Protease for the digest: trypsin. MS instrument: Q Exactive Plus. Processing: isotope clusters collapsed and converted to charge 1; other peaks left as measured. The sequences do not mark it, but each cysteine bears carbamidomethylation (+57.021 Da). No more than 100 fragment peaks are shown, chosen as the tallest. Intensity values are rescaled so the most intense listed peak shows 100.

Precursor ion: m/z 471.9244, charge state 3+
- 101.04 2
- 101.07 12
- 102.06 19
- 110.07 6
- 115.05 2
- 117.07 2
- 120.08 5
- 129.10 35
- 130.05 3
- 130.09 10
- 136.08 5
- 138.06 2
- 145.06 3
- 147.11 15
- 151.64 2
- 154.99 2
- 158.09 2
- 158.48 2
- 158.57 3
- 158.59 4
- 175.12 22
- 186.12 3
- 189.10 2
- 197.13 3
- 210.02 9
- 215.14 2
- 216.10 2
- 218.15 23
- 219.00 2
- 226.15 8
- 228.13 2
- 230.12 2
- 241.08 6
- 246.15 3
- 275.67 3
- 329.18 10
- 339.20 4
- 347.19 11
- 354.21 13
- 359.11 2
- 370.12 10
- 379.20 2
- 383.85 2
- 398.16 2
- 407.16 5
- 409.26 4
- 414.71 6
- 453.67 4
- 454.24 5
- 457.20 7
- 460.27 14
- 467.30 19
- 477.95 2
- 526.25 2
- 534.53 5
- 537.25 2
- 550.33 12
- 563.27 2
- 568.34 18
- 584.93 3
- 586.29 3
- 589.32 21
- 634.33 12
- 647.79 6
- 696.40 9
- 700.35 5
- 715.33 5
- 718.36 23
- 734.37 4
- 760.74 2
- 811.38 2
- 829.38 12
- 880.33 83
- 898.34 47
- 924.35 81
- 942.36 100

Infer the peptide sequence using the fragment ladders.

The precursor, m/z 471.9244 with charge state 3+, has neutral mass 1412.751 Da.

y series, C-terminal residue first, counted from water plus a proton (19.018):
y1 147.11: +128.09 = K
y2 218.15: +71.04 = A
y3 347.19: +129.04 = E
y4 460.27: +113.08 = L/I
y5 589.32: +129.05 = E
y6 718.36: +129.04 = E
From the end of the y ladder to the whole peptide (MH+): 695.40 = a gap (residues unknown)

b ladder as read from the N-terminus, with a proton (1.007) as the base:
b2 226.15: +225.14 = tentatively K + P, order unknown
b3 354.21: +128.06 = Q
b4 467.30: +113.09 = L/I
b5 568.34: +101.04 = T
b6 696.40: +128.06 = Q

So far the sequence reads [225.14]QLTQEELEAK, with masses in place of the unread parts. Any L could be I.

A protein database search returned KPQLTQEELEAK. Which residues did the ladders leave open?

- KP: calculated 225.148, observed 225.14
The whole peptide comes to 1412.751 Da, against 1412.751 measured.

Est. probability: 99%
Fragment assignments: 129.10 is y1-H2O | 718.36 is y6 | 218.15 is y2 | 589.32 is y5 | 467.30 is b4 | 102.06 is E immonium | 568.34 is b5 | 147.11 is y1 | 460.27 is y4 | 354.21 is b3 | 829.38 is y7-NH3 | 634.33 is b11²⁺ | 550.33 is b5-H2O | 101.07 is Q immonium | 347.19 is y3 | 130.09 is y1-NH3 | 329.18 is y3-H2O | 696.40 is b6 | 226.15 is b2 | 414.71 is y7-H2O²⁺ | 700.35 is y6-H2O | 339.20 is int PQL | 275.67 is b5-H2O²⁺ | 586.29 is y10-NH3²⁺